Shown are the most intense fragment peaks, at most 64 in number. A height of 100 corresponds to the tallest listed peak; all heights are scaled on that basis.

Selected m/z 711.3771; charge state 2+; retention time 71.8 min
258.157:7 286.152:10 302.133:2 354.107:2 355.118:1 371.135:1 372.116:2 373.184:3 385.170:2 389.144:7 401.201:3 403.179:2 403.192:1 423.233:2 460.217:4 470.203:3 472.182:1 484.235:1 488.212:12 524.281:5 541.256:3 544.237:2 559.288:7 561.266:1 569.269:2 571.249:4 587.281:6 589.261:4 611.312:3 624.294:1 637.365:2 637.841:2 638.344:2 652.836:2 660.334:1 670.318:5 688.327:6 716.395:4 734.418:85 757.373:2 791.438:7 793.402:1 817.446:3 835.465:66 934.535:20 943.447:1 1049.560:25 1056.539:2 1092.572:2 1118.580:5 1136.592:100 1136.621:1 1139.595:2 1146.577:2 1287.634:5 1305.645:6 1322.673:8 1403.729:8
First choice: VWSDVTPLTFTR [99%]
Modified residues: none
Formula: C66H100N16O19
Calculated monoisotopic mass: 1420.7351 Da
Intensity explained: 86%
Observed mass: 1420.740 Da
Residues whose order the peaks leave open: T11-R12
Annotated peaks:
423.23: y(3)
524.28: y(4)
637.37: y(5)
734.42: y(6)
835.47: y(7)
934.54: y(8)
1049.56: y(9)
1136.59: y(10)
1322.67: y(11)
286.15: b(2)
373.18: b(3)
488.21: b(4)
587.28: b(5)
688.33: b(6)
1146.58: b(10)
817.45: y(7)-H2O
1118.58: y(10)-H2O
1305.65: y(11)-NH3
652.84: y(11)-H2O++
470.20: b(4)-H2O
569.27: b(5)-H2O
670.32: b(6)-H2O
258.16: a(2)
460.22: a(4)
559.29: a(5)
660.33: a(6)
302.13: int(SDV)
371.14: int(WSD-H2O)
389.14: int(WSD)
403.18: int(SDVT)

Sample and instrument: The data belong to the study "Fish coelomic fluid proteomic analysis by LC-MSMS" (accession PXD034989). The sample was digested using trypsin. The instrument was timsTOF Pro.